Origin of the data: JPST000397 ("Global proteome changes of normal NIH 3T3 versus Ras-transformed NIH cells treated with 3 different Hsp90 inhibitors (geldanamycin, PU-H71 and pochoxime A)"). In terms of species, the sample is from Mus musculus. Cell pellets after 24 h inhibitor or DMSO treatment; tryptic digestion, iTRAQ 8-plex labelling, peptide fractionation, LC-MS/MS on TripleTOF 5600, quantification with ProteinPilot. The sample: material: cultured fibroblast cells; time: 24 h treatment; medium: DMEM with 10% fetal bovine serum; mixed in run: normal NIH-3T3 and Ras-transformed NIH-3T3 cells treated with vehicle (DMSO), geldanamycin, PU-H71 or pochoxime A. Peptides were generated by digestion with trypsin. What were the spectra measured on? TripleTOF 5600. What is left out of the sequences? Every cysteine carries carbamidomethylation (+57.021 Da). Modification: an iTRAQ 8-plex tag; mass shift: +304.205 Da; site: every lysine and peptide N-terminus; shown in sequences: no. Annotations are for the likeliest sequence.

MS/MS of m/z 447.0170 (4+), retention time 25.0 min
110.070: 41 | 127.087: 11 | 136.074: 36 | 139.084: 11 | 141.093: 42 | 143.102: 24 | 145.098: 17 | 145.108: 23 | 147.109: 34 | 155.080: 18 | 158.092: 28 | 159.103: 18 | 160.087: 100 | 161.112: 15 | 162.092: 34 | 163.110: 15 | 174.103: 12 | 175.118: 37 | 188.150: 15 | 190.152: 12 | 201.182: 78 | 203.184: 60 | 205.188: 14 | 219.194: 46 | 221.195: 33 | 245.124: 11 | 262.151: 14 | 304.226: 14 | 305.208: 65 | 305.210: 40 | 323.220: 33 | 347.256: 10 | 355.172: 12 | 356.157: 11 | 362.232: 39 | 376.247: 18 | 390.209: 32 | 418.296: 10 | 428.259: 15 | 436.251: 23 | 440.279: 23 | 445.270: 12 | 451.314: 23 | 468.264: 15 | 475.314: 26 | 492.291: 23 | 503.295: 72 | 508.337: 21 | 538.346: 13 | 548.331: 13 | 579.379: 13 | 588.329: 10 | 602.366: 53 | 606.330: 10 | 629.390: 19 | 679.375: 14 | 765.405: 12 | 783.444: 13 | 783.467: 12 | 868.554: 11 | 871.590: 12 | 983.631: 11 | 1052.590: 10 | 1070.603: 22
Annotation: 175.118 -> y1 | 262.151 -> y2 | 390.209 -> y3 | 503.295 -> y4 | 602.366 -> y5 | 436.251 -> b1 | 868.554 -> b2 | 492.291 -> b3 2+ | 1070.603 -> b4 | 158.092 -> y1-NH3 | 245.124 -> y2-NH3 | 1052.590 -> b4-H2O | 305.210 -> tag ion
Candidate sequences:
#1 MKDSLVLQSR 99%
Intensity explained: 24%
Bond coverage: 9 of 9
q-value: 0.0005
Protein: Probable cytosolic iron-sulfur protein assembly protein CIAO1 (Ciao1, Q99KN2)
Position in protein: 1-10
Taxon: Mus musculus
Neutral mass: 1784.039 Da